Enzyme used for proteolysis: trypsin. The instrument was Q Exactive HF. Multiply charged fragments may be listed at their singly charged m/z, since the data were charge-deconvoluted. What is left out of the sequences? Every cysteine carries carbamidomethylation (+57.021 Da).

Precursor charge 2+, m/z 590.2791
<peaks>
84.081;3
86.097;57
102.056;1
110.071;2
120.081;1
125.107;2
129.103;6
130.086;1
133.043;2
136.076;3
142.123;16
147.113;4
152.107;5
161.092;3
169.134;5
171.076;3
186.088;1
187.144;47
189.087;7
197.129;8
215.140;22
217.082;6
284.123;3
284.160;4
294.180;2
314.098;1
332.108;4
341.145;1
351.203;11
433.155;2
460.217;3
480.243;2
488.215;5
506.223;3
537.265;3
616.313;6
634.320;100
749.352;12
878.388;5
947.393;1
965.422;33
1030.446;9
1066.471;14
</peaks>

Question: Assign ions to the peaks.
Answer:
- 84.081: imm K-NH3
- 86.097: imm L/I
- 102.056: imm E
- 120.081: imm F
- 129.103: y1-H2O
- 130.086: y1-NH3
- 147.113: y1
- 161.092: int. TS-CO
- 171.076: int. TS-H2O
- 187.144: a2
- 189.087: int. TS
- 197.129: b2-H2O
- 215.140: b2
- 217.082: int. SE
- 284.123: int. PGE
- 284.160: b3-H2O
- 294.180: y2
- 314.098: int. SED-H2O
- 332.108: int. SED
- 341.145: int. PGEG
- 351.203: y3
- 433.155: int. TSED
- 480.243: y4
- 488.215: int. PGEGF
- 537.265: y5
- 616.313: y6-H2O
- 634.320: y6
- 749.352: y7
- 878.388: y8
- 965.422: y9
- 1066.471: y10

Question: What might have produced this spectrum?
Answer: ITSEDPGEGFK
Confidence in the match: 99%
Also possible: none

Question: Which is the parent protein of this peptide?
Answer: Biotin carboxylase (SMACR_09567, A0A8S8ZG96), residues 451 to 461.